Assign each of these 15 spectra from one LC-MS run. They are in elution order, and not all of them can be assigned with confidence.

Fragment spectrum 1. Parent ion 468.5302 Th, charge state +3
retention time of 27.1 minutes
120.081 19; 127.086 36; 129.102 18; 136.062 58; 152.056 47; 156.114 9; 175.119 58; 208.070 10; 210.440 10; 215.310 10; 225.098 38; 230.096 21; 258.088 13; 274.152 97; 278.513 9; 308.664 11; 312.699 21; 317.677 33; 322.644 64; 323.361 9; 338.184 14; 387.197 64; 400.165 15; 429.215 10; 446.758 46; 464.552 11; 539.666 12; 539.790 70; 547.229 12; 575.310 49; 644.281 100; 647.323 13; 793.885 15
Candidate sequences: {"SHIAS[+79.9663]PSPC[+57.0215]PDR": "80%", "SHIASPS[+79.9663]PC[+57.0215]PDR": "20%"}
Taxon: Homo sapiens
Fragment matches (best match): y1 at 175.12; b2 at 225.10; y5^2+ at 322.64; b3 at 338.18; y3 at 387.20; y4 at 547.23; y5 at 644.28

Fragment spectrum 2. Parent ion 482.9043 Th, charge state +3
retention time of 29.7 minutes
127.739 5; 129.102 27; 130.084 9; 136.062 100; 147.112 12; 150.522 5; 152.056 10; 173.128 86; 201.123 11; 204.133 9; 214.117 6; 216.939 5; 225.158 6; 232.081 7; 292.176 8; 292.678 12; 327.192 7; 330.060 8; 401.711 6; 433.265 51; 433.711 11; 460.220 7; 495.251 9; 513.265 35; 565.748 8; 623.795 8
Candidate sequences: {"SLVNNPKT[+79.9663]PPDGK": "90%"}
Share of listed intensity explained: 49% | Taxon: Homo sapiens
Fragment matches: y1-H2O at 129.10; y1-NH3 at 130.08; y1 at 147.11; a2 at 173.13; b2 at 201.12; y2 at 204.13; internal-VN at 214.12; y8^2+ at 460.22; y5-H2O at 495.25; y5 at 513.27; y10-NH3^2+ at 565.75; y11^2+ at 623.80

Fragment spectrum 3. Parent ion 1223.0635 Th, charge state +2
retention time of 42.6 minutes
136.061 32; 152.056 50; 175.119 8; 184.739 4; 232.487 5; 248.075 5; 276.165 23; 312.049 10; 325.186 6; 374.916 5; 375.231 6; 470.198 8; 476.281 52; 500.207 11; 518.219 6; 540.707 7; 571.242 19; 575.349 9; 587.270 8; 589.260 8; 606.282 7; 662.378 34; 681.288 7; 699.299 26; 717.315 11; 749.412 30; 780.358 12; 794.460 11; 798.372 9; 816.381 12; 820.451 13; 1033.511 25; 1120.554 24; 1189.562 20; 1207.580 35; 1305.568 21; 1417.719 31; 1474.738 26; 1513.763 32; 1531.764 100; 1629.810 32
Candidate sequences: {"ASASGSGAQVGGPISSGSS[+79.9663]ASSVTVTR": "60%", "ASASGSGAQVGGPISSGS[+79.9663]SASSVTVTR": "35%"}
Taxon: Homo sapiens
Fragment matches (best match): y1 at 175.12; y2 at 276.17; internal-GGPI at 325.19; y3 at 375.23; y4 at 476.28; b7-H2O at 500.21; b7 at 518.22; b8-H2O at 571.24; y5 at 575.35; b8 at 589.26; y6 at 662.38; b9-H2O at 699.30; b9 at 717.32; y7 at 749.41; b10-H2O at 798.37; b10 at 816.38; y8 at 820.45; y12-H3PO4 at 1120.55; y13-H3PO4 at 1207.58; y13 at 1305.57; y15-H3PO4 at 1417.72; y16-H3PO4 at 1474.74; y17-H3PO4 at 1531.76

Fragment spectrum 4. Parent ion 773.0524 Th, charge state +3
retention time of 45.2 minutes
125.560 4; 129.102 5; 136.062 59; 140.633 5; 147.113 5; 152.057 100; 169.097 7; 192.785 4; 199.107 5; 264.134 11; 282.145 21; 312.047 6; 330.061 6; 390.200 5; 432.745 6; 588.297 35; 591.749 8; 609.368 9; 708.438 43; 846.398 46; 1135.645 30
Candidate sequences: {"IRPLEVPTTAGPASAST[+79.9663]PTDGAK": "45%", "IRPLEVPTTAGPASAS[+79.9663]TPTDGAK": "20%", "IRPLEVPTTAGPAS[+79.9663]ASTPTDGAK": "20%"}
Taxon: Homo sapiens
Fragment matches (best match): y1-H2O at 129.10; y1 at 147.11; y4 at 390.20; y6 at 588.30; y12^2+ at 591.75; b5 at 609.37; b6 at 708.44; b11 at 1135.65

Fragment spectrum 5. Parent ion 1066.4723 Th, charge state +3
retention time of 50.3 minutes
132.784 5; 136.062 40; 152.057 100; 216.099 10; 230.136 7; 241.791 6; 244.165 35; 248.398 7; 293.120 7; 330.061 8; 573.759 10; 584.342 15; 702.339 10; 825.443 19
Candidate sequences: {"TNLTSQSSTTNLPGSPGSPGS[+79.9663]PGS[+79.9663]PGSPGSVPK": "10%", "TNLTSQSSTTNLPGSPGS[+79.9663]PGSPGS[+79.9663]PGSPGSVPK": "10%", "TNLTSQSSTTNLPGS[+79.9663]PGSPGSPGS[+79.9663]PGSPGSVPK": "10%", "something else": "70%"}
Fragment matches (best match): b2 at 216.10; y2 at 244.17; y12^2+ at 573.76; y6 at 584.34; y9 at 825.44

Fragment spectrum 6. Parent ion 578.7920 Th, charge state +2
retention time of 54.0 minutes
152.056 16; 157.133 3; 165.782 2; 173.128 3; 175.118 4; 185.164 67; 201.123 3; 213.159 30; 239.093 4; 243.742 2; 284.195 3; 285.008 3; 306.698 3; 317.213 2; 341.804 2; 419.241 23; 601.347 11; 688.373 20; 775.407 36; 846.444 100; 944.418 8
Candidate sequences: {"VLASSLS[+79.9663]PFR": "90%", "VLASS[+79.9663]LSPFR": "5%"}
Share of listed intensity explained: 89% | Taxon: Homo sapiens
Fragment matches (best match): internal-SL-CO at 173.13; y1 at 175.12; a2 at 185.16; internal-SL at 201.12; b2 at 213.16; b3 at 284.20; y3 at 419.24; y5-H3PO4 at 601.35; y6-H3PO4 at 688.37; y7-H3PO4 at 775.41; y8-H3PO4 at 846.44; y8 at 944.42

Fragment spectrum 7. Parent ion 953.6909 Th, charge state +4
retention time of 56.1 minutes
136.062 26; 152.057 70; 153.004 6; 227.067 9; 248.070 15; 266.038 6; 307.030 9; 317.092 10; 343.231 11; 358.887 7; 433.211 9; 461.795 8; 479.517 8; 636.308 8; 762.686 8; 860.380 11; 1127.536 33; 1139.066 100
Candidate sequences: {"SC[+57.0215]S[+79.9663]VTDAVAEQGHLPPPSVAYVHTTPGLPSGWEER": "40%", "SC[+57.0215]SVT[+79.9663]DAVAEQGHLPPPSVAYVHTTPGLPSGWEER": "10%", "something else": "50%"}
Fragment matches (best match): b2 at 248.07; b3-H3PO4 at 317.09; y3 at 433.21; y7 at 860.38; y10 at 1127.54; y21^2+ at 1139.07

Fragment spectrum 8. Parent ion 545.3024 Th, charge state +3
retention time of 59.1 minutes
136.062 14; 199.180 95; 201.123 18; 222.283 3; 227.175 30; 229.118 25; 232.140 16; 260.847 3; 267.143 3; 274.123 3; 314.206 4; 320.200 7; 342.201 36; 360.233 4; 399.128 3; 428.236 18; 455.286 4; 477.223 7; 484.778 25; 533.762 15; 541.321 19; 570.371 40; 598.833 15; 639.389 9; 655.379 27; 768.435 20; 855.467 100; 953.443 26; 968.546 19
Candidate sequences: {"IILDLISES[+79.9663]PIKGR": "99%"}
Share of listed intensity explained: 95% | Taxon: Homo sapiens
Fragment matches: a2 at 199.18; internal-IS at 201.12; b2 at 227.18; internal-LD at 229.12; y2 at 232.14; internal-LIS at 314.21; y6-H3PO4^2+ at 320.20; internal-ILD at 342.20; y3 at 360.23; y8-H3PO4^2+ at 428.24; b4 at 455.29; y8^2+ at 477.22; y9-H3PO4^2+ at 484.78; y9^2+ at 533.76; y10-H3PO4^2+ at 541.32; y5 at 570.37; y11-H3PO4^2+ at 598.83; y6-H3PO4 at 639.39; y12-H3PO4^2+ at 655.38; y7-H3PO4 at 768.44; y8-H3PO4 at 855.47; y8 at 953.44; y9-H3PO4 at 968.55

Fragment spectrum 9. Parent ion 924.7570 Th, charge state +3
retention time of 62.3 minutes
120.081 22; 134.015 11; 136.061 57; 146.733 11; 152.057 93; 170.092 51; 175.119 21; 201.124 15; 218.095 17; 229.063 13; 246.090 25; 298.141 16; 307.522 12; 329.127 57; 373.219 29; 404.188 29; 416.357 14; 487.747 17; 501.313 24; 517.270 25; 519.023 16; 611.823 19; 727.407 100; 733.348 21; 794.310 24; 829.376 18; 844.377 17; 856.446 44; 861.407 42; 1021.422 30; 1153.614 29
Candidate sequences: {"NMTVEQLLTGS[+79.9663]PTS[+79.9663]PTVEPEKPTR": "55%", "NMT[+79.9663]VEQLLTGSPTS[+79.9663]PTVEPEKPTR": "10%", "NMTVEQLLTGSPT[+79.9663]S[+79.9663]PTVEPEKPTR": "10%", "NMTVEQLLT[+79.9663]GSPTS[+79.9663]PTVEPEKPTR": "5%", "something else": "20%"}
Taxon: Homo sapiens
Fragment matches (best match): y1 at 175.12; internal-TV at 201.12; a2 at 218.10; b2-NH3 at 229.06; b2 at 246.09; b3-H2O at 329.13; y3 at 373.22; y4 at 501.31; y11-H3PO4^2+ at 611.82; y6 at 727.41; y7 at 856.45; y10 at 1153.61

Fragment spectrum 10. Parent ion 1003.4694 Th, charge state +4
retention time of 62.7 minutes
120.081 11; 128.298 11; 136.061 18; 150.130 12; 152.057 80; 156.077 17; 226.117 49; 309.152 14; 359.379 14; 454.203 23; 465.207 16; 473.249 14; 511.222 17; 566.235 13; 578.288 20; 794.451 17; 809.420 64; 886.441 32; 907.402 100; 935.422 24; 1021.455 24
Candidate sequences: {"[-17.0265]-QQPQLPRPPTTGGSEGAGAAPC[+57.0215]PPNPANSWVPGLS[+79.9663]PGGSR": "60%", "something else": "40%"}
Fragment matches: internal-QP at 226.12; a3 at 309.15; y9^2+ at 454.20; b4 at 465.21; y5 at 473.25; internal-PC[+57.0215]PPN at 566.24; b5 at 578.29; y9-H3PO4 at 809.42; y18-H3PO4^2+ at 886.44; y9 at 907.40; y18^2+ at 935.42

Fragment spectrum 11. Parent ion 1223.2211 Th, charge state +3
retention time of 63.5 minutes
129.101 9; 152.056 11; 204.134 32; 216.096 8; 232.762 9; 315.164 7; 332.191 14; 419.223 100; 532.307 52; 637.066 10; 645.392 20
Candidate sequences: {"KFQDLSEGSSISQLSFAEDIS[+79.9663]ADEDDQILSQGK": "10%", "KFQDLSEGSSIS[+79.9663]QLSFAEDISADEDDQILSQGK": "10%", "KFQDLSEGSSISQLS[+79.9663]FAEDISADEDDQILSQGK": "10%", "KFQDLS[+79.9663]EGSSISQLSFAEDISADEDDQILSQGK": "10%", "something else": "60%"}
Fragment matches (best match): y1-H2O at 129.10; y2 at 204.13; internal-SQ at 216.10; y3-NH3 at 315.16; y3 at 332.19; y4 at 419.22; y5 at 532.31; y6 at 645.39

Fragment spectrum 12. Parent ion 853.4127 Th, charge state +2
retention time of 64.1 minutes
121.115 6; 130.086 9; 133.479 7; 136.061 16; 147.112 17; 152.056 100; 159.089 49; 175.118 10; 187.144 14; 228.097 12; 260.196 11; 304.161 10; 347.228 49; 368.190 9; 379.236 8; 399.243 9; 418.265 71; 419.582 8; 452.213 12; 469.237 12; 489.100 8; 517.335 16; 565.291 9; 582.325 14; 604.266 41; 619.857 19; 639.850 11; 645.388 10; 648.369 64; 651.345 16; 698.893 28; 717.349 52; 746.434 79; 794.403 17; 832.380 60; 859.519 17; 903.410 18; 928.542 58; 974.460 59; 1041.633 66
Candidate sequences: {"LT[+79.9663]GSQLS[+79.9663]ITQVASIK": "55%", "LTGS[+79.9663]QLS[+79.9663]ITQVASIK": "40%"}
Taxon: Homo sapiens
Fragment matches (best match): y1-NH3 at 130.09; y1 at 147.11; y2 at 260.20; y3 at 347.23; y4 at 418.27; b5-H3PO4 at 469.24; y5 at 517.34; b6-H3PO4 at 582.33; y6 at 645.39; y7 at 746.43; y8 at 859.52; y9-H3PO4 at 928.54; y10-H3PO4 at 1041.63

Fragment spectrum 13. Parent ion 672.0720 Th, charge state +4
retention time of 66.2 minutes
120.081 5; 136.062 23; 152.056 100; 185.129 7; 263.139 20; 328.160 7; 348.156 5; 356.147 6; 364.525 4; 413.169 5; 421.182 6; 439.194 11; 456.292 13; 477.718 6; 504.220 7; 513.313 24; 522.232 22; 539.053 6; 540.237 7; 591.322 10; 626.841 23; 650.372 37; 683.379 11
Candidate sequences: {"SS[+79.9663]PGQTPEEGAQALAEFAALHGPALR": "55%", "S[+79.9663]SPGQTPEEGAQALAEFAALHGPALR": "20%", "SSPGQT[+79.9663]PEEGAQALAEFAALHGPALR": "15%"}
Taxon: Homo sapiens
Fragment matches (best match): imm. F at 120.08; internal-GAQA at 328.16; internal-AEF at 348.16; internal-PEE at 356.15; internal-PEEG at 413.17; b5-H3PO4 at 439.19; y4 at 456.29; y5 at 513.31; b6-H3PO4 at 540.24; y11^2+ at 591.32; y12^2+ at 626.84; y6 at 650.37; y13^2+ at 683.38

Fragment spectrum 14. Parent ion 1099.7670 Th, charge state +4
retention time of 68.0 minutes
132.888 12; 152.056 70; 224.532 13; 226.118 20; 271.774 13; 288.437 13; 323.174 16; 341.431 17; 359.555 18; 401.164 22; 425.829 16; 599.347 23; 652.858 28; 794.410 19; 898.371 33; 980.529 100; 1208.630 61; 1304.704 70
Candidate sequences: {"S[+79.9663]PGVEWEMPLATDSPTSDPTEVVNGISSQPQVPFHPNLQK": "55%", "something else": "45%"}
Fragment matches: internal-QP at 226.12; b4-H3PO4 at 323.17; internal-TDSP at 401.16; y5 at 599.35; y11^2+ at 652.86; b8-H3PO4 at 898.37; y8 at 980.53; y22^2+ at 1208.63; y11 at 1304.70

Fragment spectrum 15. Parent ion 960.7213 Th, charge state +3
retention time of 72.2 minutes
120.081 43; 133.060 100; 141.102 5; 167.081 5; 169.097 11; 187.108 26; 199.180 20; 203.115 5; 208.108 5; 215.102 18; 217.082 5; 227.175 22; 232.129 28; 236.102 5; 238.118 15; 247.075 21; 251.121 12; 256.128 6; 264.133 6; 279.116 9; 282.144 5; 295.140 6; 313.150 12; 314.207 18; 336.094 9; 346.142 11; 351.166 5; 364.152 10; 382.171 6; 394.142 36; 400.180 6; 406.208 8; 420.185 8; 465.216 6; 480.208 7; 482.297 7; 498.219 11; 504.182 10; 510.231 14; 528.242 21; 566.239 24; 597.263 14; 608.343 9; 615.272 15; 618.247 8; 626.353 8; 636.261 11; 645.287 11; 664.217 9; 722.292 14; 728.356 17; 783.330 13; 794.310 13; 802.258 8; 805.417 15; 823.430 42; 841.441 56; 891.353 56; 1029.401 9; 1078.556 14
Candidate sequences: {"LLSPAGSSGAPAS[+79.9663]PAC[+57.0215]SS[+79.9663]PPSSEFMDVN": "35%", "LLSPAGSSGAPAS[+79.9663]PAC[+57.0215]SSPPSS[+79.9663]EFMDVN": "10%", "LLSPAGSSGAPAS[+79.9663]PAC[+57.0215]SSPPS[+79.9663]SEFMDVN": "10%", "LLSPAGSSGAPAS[+79.9663]PAC[+57.0215]S[+79.9663]SPPSSEFMDVN": "5%", "something else": "40%"}
Fragment matches (best match): imm. F at 120.08; y1 at 133.06; internal-PA-CO at 141.10; internal-PA at 169.10; a2 at 199.18; y2-NH3 at 215.10; internal-SE at 217.08; b2 at 227.18; y2 at 232.13; internal-SPA-H2O at 238.12; internal-MD at 247.08; internal-FM-CO at 251.12; internal-SPA at 256.13; internal-PPS-H2O at 264.13; internal-FM at 279.12; internal-PPS at 282.14; internal-SPAG at 313.15; b3 at 314.21; internal-PAS[+79.9663] at 336.09; internal-MDV at 346.14; internal-SEF at 364.15; internal-FMD at 394.14; internal-PAGSS at 400.18; b5 at 482.30; internal-PPSSE at 498.22; internal-PAS[+79.9663]PA at 504.18; b7-H2O at 608.34; b7 at 626.35; internal-PPSSEF at 645.29; internal-PAS[+79.9663]PAC[+57.0215] at 664.22; b10-H2O at 823.43; b10 at 841.44; b13-H3PO4 at 1078.56

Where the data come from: Species: Homo sapiens. Cleaved with trypsin. The mass spectrometer used for acquisition was Q Exactive Plus.